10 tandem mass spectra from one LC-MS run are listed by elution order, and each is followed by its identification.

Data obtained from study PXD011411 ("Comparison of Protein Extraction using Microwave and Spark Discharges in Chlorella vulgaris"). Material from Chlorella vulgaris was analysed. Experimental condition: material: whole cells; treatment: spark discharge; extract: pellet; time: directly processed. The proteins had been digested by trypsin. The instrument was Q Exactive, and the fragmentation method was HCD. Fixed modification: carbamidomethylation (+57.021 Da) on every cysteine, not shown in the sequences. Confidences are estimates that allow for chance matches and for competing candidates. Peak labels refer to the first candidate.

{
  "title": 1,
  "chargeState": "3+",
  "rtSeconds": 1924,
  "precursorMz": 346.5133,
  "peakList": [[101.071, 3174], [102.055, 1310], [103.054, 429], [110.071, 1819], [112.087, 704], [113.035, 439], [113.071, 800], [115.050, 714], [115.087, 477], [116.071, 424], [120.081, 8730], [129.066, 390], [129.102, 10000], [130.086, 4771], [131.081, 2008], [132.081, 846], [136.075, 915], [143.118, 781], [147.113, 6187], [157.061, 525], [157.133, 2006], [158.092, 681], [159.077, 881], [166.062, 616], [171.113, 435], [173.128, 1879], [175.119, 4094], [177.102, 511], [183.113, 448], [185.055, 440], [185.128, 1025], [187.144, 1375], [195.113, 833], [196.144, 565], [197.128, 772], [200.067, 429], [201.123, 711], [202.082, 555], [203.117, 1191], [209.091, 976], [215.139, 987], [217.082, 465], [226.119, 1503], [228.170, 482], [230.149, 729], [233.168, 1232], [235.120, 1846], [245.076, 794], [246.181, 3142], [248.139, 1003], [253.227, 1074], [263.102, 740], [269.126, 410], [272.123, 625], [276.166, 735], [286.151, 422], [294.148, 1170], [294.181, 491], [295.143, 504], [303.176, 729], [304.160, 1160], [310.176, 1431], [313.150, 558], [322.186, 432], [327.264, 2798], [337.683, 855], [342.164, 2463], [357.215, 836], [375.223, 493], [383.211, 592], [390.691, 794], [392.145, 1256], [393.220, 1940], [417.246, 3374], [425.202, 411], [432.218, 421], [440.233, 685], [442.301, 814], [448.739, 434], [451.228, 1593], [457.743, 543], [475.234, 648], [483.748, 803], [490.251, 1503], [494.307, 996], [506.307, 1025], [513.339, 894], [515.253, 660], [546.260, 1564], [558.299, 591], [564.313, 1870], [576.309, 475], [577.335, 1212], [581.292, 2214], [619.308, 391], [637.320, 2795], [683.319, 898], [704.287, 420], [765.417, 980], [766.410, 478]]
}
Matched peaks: 147.113 y1 +K | 246.181 y2 +V | 375.223 y3 +E | 490.251 y4 +D | 637.320 y5 +F | 765.417 y6 +K | 383.211 y6 2+ | 440.233 y7 2+ +N | 483.748 y8 2+ +S | 159.077 b2 +AS | 129.102 y1-H2O | 130.086 y1-NH3 | 228.170 y2-H2O | 357.215 y3-H2O | 619.308 y5-H2O | 475.234 y8-NH3 2+ | 131.081 a2 | 392.145 int. FDE | 102.055 immonium E | 120.081 immonium F
Leading candidate: ASNKFDEVK
Match probability: 0.99
Close rivals: none found
Mods: none | Formula: C45H72N12O16 | Monoisotopic mass: 1036.5189 Da | Mass error: -0.8 ppm | Cleavages seen: 8 of 8

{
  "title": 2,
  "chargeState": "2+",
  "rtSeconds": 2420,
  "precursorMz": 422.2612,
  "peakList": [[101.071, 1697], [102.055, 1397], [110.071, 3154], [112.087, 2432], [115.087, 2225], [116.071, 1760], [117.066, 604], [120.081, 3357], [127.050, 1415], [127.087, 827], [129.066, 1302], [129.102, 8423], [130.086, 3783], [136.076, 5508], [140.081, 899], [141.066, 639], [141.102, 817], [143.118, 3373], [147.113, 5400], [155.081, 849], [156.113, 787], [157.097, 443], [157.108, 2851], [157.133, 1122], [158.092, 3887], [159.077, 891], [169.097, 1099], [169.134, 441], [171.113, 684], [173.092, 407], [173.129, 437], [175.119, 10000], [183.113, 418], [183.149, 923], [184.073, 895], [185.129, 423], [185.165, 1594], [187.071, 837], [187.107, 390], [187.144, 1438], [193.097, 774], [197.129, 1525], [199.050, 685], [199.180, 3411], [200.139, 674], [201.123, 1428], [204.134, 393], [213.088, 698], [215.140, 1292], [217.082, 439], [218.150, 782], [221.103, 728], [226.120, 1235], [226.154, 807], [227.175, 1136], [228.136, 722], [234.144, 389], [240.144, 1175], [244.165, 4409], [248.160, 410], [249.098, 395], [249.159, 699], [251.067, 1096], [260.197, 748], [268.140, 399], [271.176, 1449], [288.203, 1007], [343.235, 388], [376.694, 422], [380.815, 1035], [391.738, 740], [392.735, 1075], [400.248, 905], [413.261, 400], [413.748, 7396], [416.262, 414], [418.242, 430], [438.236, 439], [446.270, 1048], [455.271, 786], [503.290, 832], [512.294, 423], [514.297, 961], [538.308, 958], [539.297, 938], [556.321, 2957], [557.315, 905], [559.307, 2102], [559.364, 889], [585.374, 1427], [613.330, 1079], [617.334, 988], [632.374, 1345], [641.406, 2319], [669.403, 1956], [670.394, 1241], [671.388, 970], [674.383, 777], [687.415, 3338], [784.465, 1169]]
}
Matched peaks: 175.119 y1 +R | 288.203 y2 +L | 446.270 y4 +GT | 687.415 y6 +QL | 455.271 b4 | 556.321 b5 +T | 669.403 b6 +L | 157.108 y1-H2O | 158.092 y1-NH3 | 271.176 y2-NH3 | 670.394 y6-NH3 | 268.140 b2-NH3 | 538.308 b5-H2O | 539.297 b5-NH3 | 641.406 a6 | 413.748 precursor-NH3 2+ | 101.071 immonium Q | 112.087 immonium R-NH3
Leading candidate: RQLGTLR
Match probability: 0.99
Close rivals: none found
Mods: none | Formula: C35H66N14O10 | Monoisotopic mass: 842.5086 Da | Mass error: -0.9 ppm | Cleavages seen: 5 of 6

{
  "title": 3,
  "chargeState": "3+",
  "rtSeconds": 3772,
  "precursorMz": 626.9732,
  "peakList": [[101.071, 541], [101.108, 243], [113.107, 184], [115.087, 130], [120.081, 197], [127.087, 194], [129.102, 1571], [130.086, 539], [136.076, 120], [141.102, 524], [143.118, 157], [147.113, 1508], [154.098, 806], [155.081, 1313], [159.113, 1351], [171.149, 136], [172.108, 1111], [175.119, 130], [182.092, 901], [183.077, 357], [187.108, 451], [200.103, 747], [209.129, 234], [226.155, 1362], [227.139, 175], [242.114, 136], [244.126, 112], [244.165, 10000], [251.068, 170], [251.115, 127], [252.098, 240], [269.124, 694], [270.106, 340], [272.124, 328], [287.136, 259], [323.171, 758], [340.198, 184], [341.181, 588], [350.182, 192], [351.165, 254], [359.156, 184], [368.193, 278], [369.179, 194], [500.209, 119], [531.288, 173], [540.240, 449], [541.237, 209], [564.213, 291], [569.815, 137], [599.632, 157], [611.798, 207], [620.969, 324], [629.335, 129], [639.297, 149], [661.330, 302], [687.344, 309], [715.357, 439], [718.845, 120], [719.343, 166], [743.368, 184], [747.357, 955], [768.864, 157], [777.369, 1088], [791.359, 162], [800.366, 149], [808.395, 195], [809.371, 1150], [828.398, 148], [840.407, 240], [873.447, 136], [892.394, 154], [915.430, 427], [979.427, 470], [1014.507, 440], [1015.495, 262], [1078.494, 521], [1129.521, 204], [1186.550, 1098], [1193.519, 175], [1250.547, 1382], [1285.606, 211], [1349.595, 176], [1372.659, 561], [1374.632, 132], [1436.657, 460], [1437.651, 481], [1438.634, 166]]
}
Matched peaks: 147.113 y1 +K | 244.165 y2 +P | 611.798 y11 2+ | 661.330 y12 2+ +V | 718.845 y13 2+ +D | 747.357 y14 2+ +G | 840.407 y16 2+ +SV | 200.103 b2 +QA | 287.136 b3 +S | 129.102 y1-H2O | 130.086 y1-NH3 | 226.155 y2-H2O | 227.139 y2-NH3 | 341.181 y3-H2O | 743.368 y7-CH4SO | 629.335 y12-CH4SO 2+ | 715.357 y14-CH4SO 2+ | 182.092 b2-H2O | 183.077 b2-NH3 | 269.124 b3-H2O | 270.106 b3-NH3 | 368.193 b4-H2O | 369.179 b4-NH3 | 540.240 b6-H2O | 809.371 b16-H2O 2+ | 101.071 a1 | 172.108 a2 | 620.969 precursor-H2O 3+ | 127.087 int. PG-CO | 155.081 int. PG | 159.113 int. SV-CO | 187.108 int. SV | 272.124 int. VGD | 359.156 int. SVGD | 564.213 int. PGM[Oxidation]FD | 101.108 immonium K | 120.081 immonium F | 719.343 y13 2+ iso1
Leading candidate: QASVGDVSTARPGM[Oxidation]FDPK
Match probability: 0.90
Close rivals: none found
Mods: oxidation on M14 | Formula: C79H127N23O28S | Monoisotopic mass: 1877.8942 Da | Mass error: +1.9 ppm | Cleavages seen: 8 of 17

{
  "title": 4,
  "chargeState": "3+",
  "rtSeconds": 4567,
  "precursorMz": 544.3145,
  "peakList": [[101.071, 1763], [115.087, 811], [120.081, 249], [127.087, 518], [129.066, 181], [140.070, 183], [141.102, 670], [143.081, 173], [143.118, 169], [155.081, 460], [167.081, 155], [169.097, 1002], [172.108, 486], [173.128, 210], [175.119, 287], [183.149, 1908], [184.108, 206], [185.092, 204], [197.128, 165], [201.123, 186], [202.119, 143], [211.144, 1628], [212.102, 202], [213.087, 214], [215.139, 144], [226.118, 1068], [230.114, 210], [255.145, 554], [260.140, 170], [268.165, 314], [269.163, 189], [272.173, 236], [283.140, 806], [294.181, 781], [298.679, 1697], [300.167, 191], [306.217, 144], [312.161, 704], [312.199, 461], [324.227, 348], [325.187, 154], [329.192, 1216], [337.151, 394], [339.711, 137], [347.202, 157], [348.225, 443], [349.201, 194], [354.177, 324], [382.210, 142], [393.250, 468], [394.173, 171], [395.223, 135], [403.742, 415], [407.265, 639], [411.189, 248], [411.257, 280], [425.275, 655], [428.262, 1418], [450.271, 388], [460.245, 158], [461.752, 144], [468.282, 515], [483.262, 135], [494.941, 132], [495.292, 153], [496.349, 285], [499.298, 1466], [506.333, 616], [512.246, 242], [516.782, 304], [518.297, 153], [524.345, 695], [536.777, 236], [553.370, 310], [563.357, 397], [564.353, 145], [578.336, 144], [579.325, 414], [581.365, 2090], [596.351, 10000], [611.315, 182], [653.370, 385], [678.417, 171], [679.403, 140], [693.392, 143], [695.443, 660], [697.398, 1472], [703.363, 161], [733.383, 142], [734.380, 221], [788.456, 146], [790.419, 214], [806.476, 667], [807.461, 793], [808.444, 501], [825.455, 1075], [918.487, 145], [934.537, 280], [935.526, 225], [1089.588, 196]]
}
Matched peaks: 175.119 y1 +R | 272.173 y2 +P | 329.192 y3 +G | 428.262 y4 +V | 499.298 y5 +A | 596.351 y6 +P | 298.679 y6 2+ | 697.398 y7 +T | 349.201 y7 2+ | 825.455 y8 +Q | 211.144 b2 +LP | 324.227 b3 +I | 425.275 b4 +T | 524.345 b5 +V | 581.365 b6 +G | 678.417 b7 +P | 806.476 b8 +Q | 934.537 b9 +Q | 255.145 y2-NH3 | 579.325 y6-NH3 | 516.782 y10-H2O 2+ | 1089.588 y11-H2O | 306.217 b3-H2O | 407.265 b4-H2O | 506.333 b5-H2O | 563.357 b6-H2O | 183.149 a2 | 496.349 a5 | 553.370 a6 | 127.087 int. GP-CO | 141.102 int. PA-CO | 155.081 int. GP | 169.097 int. PA | 173.128 int. TV-CO | 197.128 int. IT-H2O | 201.123 int. TV | 202.119 int. QT-CO | 212.102 int. QT-H2O | 215.139 int. IT | 226.118 int. PQ | 230.114 int. QT | 268.165 int. PAV | 283.140 int. GPQ | 325.187 int. PAVG | 354.177 int. PQQ | 382.210 int. VGPQ | 411.257 int. PITV | 468.282 int. PITVG | 101.071 immonium Q
Leading candidate: LPITVGPQQTPAVGPR
Match probability: 0.98
Close rivals: none found
Mods: none | Formula: C73H123N21O21 | Monoisotopic mass: 1629.9202 Da | Mass error: +0.9 ppm | Cleavages seen: 14 of 15

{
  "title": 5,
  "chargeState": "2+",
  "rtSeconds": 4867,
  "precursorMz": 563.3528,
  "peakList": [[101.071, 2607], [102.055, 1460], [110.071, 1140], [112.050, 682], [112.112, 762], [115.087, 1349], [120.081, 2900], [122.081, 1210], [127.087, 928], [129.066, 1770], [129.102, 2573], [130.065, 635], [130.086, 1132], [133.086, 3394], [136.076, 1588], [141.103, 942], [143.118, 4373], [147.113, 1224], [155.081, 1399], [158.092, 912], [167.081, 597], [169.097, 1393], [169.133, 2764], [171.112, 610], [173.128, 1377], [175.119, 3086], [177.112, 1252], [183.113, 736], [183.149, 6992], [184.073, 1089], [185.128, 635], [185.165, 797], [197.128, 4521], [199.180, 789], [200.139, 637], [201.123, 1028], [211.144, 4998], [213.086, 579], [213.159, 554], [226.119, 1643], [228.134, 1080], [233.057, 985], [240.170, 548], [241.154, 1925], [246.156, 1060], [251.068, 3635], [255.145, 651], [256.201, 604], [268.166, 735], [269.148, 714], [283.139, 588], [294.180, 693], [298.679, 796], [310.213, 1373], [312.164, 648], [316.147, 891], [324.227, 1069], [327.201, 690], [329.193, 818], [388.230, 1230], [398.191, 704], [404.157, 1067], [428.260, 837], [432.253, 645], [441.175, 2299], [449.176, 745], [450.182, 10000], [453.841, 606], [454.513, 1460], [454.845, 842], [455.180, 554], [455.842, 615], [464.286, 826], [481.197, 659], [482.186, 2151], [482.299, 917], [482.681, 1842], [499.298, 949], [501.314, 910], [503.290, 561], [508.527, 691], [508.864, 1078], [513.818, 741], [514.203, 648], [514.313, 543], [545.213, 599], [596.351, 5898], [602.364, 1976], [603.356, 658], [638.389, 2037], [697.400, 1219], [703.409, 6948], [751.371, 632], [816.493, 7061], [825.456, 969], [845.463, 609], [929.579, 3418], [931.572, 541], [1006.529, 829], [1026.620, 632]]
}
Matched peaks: 175.119 y1 +R | 246.156 y2 +A | 388.230 y4 +AA | 501.314 y5 +I | 602.364 y6 +T | 703.409 y7 +T | 816.493 y8 +I | 929.579 y9 +I | 1026.620 y10 +P | 513.818 y10 2+ | 197.128 b2 +VP | 310.213 b3 +I | 158.092 y1-NH3 | 169.133 a2 | 324.227 int. PII | 327.201 int. IAAA
Leading candidate: VPIITTIAAAR
Match probability: 0.99
Close rivals: none found
Mods: none | Formula: C51H92N14O14 | Monoisotopic mass: 1124.6917 Da | Mass error: -0.6 ppm | Cleavages seen: 9 of 10

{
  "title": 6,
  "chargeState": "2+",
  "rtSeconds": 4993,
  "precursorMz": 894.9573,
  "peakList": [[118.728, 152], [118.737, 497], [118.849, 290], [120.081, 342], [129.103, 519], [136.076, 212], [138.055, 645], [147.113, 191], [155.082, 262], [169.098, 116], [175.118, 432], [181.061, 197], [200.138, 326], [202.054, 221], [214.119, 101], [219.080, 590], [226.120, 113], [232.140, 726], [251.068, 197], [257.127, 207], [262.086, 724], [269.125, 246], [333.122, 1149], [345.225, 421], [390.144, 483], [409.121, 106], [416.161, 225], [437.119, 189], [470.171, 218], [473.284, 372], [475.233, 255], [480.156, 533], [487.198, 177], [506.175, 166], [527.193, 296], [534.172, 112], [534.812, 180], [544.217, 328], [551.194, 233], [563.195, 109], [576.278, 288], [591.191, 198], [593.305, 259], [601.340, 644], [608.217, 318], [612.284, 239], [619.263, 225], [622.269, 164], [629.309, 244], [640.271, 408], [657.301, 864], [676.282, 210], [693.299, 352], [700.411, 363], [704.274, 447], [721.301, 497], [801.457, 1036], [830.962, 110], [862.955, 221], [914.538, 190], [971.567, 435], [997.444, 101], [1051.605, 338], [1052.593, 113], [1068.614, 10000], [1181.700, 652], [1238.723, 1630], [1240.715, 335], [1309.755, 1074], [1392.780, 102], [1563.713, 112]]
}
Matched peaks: 175.118 y1 +R | 232.140 y2 +G | 345.225 y3 +I | 473.284 y4 +Q | 601.340 y5 +Q | 700.411 y6 +V | 801.457 y7 +T | 914.538 y8 +I | 971.567 y9 +G | 1068.614 y10 +P | 534.812 y10 2+ | 1181.700 y11 +L | 1238.723 y12 +G | 1309.755 y13 +A | 219.080 b2 +AM[Oxidation] | 333.122 b3 +N | 480.156 b4 +M[Oxidation] | 551.194 b5 +A | 608.217 b6 +G | 721.301 b7 +L | 155.082 b2-CH4SO | 269.125 b3-CH4SO | 416.161 b4-CH4SO | 487.198 b5-CH4SO | 534.172 b5-NH3 | 544.217 b6-CH4SO | 591.191 b6-NH3 | 657.301 b7-CH4SO | 704.274 b7-NH3 | 862.955 precursor-CH4SO 2+ | 262.086 int. M[Oxidation]N | 390.144 int. NM[Oxidation]AG | 409.121 int. M[Oxidation]NM[Oxidation]
Leading candidate: AM[Oxidation]NM[Oxidation]AGLPGITVQQIGR
Match probability: 0.99
Close rivals: none found
Mods: oxidation on M2 and oxidation on M4 | Formula: C74H129N23O24S2 | Monoisotopic mass: 1787.9022 Da | Mass error: -1.2 ppm | Cleavages seen: 15 of 16

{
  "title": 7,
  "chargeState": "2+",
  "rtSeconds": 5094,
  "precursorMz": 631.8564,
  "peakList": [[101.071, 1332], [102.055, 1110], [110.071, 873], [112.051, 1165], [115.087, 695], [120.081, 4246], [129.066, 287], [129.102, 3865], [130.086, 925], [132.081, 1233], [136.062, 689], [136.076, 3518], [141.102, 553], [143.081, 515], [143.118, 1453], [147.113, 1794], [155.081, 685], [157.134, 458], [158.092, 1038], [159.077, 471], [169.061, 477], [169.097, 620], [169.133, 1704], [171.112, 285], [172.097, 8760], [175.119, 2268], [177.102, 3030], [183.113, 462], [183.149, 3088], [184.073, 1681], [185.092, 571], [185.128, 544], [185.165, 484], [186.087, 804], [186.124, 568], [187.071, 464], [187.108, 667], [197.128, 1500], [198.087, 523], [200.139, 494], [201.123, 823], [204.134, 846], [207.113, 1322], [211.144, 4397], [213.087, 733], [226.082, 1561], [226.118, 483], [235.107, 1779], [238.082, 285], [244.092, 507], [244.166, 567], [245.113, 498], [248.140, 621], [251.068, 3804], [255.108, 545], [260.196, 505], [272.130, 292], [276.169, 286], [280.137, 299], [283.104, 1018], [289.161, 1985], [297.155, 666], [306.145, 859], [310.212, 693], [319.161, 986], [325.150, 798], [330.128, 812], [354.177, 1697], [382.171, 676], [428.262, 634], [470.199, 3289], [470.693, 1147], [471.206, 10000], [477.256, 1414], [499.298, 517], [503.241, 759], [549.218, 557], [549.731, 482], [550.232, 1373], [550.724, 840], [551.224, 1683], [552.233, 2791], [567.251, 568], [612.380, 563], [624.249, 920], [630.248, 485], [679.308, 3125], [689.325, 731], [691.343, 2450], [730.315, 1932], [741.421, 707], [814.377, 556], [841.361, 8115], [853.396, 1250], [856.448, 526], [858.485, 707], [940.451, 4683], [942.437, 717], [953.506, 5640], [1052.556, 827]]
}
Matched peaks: 175.119 y1 +R | 428.262 y4 +GPV | 499.298 y5 +A | 612.380 y6 +L | 741.421 y7 +E | 856.448 y8 +D | 953.506 y9 +P | 477.256 y9 2+ | 211.144 b2 +LP | 310.212 b3 +V | 158.092 y1-NH3 | 183.149 a2 | 102.055 immonium E
Leading candidate: LPVPDELAGPVR
Match probability: 0.99
Close rivals: none found
Mods: none | Formula: C57H95N15O17 | Monoisotopic mass: 1261.7030 Da | Mass error: -3.8 ppm | Cleavages seen: 8 of 11

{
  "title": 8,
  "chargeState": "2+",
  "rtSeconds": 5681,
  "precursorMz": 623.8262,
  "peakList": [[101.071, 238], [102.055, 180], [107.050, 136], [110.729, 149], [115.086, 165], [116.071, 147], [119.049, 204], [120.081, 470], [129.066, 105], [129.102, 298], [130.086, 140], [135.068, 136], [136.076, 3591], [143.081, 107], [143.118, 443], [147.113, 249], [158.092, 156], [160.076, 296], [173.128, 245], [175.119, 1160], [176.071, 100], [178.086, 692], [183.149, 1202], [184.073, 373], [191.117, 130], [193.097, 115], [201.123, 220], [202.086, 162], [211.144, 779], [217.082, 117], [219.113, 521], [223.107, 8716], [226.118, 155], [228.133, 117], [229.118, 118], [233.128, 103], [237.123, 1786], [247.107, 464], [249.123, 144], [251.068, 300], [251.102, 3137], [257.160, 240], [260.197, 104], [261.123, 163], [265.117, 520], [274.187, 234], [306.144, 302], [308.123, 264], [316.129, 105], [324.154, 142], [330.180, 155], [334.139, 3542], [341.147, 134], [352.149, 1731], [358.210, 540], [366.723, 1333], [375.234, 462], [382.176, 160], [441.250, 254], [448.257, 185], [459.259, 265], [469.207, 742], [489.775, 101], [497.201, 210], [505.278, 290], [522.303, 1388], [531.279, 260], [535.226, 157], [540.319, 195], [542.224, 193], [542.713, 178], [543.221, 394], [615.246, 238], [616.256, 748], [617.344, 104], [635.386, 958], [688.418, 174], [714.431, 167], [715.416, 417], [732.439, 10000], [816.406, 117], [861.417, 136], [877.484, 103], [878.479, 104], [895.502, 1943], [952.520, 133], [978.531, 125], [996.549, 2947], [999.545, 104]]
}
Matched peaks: 175.119 y1 +R | 274.187 y2 +V | 375.234 y3 +T | 522.303 y4 +F | 635.386 y5 +I | 732.439 y6 +P | 366.723 y6 2+ | 895.502 y7 +Y | 448.257 y7 2+ | 996.549 y8 +T | 251.102 b2 +SY | 352.149 b3 +T | 158.092 y1-NH3 | 257.160 y2-NH3 | 358.210 y3-NH3 | 505.278 y4-NH3 | 714.431 y6-H2O | 715.416 y6-NH3 | 877.484 y7-H2O | 878.479 y7-NH3 | 978.531 y8-H2O | 489.775 y8-H2O 2+ | 334.139 b3-H2O | 497.201 b4-H2O | 223.107 a2 | 324.154 a3 | 173.128 int. TV-CO | 183.149 int. PI-CO | 201.123 int. TV | 211.144 int. PI | 233.128 int. YP-CO | 237.123 int. YT-CO | 247.107 int. YT-H2O | 249.123 int. FT | 261.123 int. YP | 265.117 int. YT | 459.259 int. PIFT | 120.081 immonium F | 136.076 immonium Y
Leading candidate: SYTYPIFTVR
Match probability: 0.99
Close rivals: none found
Mods: none | Formula: C60H87N13O16 | Monoisotopic mass: 1245.6394 Da | Mass error: -1.2 ppm | Cleavages seen: 8 of 9

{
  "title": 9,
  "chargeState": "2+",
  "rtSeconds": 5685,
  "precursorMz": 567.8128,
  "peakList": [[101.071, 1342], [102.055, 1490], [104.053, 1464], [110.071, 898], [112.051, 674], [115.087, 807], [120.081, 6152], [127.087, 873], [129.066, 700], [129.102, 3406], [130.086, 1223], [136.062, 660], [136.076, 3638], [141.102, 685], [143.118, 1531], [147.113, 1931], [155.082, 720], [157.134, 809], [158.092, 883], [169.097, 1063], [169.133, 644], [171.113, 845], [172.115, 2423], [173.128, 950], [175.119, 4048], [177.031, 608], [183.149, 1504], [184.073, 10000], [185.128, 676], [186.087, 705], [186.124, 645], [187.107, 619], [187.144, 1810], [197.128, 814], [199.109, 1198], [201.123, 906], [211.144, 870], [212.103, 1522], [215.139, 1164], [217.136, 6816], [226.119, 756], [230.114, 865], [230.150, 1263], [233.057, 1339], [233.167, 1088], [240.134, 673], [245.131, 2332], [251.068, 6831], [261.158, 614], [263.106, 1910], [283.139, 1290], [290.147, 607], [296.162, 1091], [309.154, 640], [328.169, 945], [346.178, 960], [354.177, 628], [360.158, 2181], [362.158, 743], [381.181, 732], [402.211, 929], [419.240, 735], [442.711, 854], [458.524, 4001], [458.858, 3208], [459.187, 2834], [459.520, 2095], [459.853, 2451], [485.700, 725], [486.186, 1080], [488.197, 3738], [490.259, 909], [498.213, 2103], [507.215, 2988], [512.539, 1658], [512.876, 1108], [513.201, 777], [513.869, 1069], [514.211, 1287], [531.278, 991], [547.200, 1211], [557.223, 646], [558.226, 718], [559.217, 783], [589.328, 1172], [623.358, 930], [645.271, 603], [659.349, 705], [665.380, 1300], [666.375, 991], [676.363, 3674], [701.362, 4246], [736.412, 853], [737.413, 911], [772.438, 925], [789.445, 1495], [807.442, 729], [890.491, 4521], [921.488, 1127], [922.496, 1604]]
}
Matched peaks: 175.119 y1 +R | 290.147 y2 +D | 490.259 y4 +LS | 589.328 y5 +V | 676.363 y6 +S | 789.445 y7 +L | 890.491 y8 +T | 245.131 b2 +MI | 346.178 b3 +T | 158.092 y1-NH3 | 328.169 b3-H2O | 217.136 a2 | 104.053 immonium M
Leading candidate: MITLSVLSDR
Match probability: 0.99
Close rivals: none found
Mods: none | Formula: C48H87N13O16S | Monoisotopic mass: 1133.6114 Da | Mass error: -0.4 ppm | Cleavages seen: 7 of 9

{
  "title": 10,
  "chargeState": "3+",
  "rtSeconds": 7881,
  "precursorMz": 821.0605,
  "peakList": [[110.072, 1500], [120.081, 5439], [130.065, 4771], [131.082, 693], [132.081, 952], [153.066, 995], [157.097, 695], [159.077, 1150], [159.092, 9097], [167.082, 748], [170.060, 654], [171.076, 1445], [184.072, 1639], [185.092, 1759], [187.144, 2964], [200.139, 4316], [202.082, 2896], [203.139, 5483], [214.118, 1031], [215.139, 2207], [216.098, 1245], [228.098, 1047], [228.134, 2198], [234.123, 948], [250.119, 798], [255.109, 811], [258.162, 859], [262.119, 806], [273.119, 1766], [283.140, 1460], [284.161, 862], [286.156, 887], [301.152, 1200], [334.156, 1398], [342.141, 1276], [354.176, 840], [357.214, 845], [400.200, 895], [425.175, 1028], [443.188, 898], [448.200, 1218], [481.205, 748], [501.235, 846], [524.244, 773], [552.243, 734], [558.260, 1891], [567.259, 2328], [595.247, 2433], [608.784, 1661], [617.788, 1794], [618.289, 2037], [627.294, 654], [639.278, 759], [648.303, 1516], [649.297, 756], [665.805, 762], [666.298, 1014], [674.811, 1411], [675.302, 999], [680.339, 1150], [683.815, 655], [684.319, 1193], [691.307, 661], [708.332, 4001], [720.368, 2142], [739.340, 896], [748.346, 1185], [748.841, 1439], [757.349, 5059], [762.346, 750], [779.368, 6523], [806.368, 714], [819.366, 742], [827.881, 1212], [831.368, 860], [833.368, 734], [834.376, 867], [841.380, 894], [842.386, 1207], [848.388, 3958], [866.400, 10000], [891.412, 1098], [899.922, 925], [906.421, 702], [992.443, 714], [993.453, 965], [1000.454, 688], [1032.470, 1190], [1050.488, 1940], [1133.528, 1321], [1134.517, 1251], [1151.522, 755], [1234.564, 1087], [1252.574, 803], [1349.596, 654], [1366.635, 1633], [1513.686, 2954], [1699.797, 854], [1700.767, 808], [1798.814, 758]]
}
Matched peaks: 203.139 y2 +LA | 228.134 b2 +NL | 595.247 b5 +DDH | 708.332 b6 +L | 779.368 b7 +A | 866.400 b8 +S | 1050.488 b10 +PS | 1151.522 b11 +T | 1252.574 b12 +T | 1366.635 b13 +N | 683.815 b13 2+ | 1513.686 b14 +F | 757.349 b14 2+ | 899.922 b16 2+ +WV | 1000.454 b18 2+ +NS | 691.307 b6-NH3 | 762.346 b7-NH3 | 848.388 b8-H2O | 1032.470 b10-H2O | 1133.528 b11-H2O | 567.259 b11-H2O 2+ | 1234.564 b12-H2O | 617.788 b12-H2O 2+ | 1349.596 b13-NH3 | 674.811 b13-H2O 2+ | 675.302 b13-NH3 2+ | 748.346 b14-H2O 2+ | 748.841 b14-NH3 2+ | 841.380 b15-H2O 2+ | 891.412 b16-NH3 2+ | 200.139 a2 | 680.339 a6 | 131.082 int. AS-CO | 157.097 int. SP-CO | 159.077 int. AS | 167.082 int. SP-H2O | 184.072 int. NS-H2O | 185.092 int. SP | 187.144 int. TL-CO | 202.082 int. NS | 214.118 int. VN | 215.139 int. TL | 216.098 int. TN | 234.123 int. NF-CO | 255.109 int. NSA-H2O | 258.162 int. WV-CO | 262.119 int. NF | 273.119 int. NSA | 283.140 int. VNS-H2O | 286.156 int. WV | 301.152 int. VNS | 334.156 int. FW | 400.200 int. WVN | 448.200 int. NFW | 481.205 int. LDDH | 648.303 int. PSTTNF | 110.072 immonium H | 120.081 immonium F | 159.092 immonium W | 618.289 b12-H2O 2+ iso1
Leading candidate: NLDDHLASPSTTNFWVNSASTLA
Match probability: 0.99
Close rivals: none found
Mods: none | Formula: C107H161N29O38 | Monoisotopic mass: 2460.1557 Da | Mass error: +1.6 ppm | Cleavages seen: 13 of 22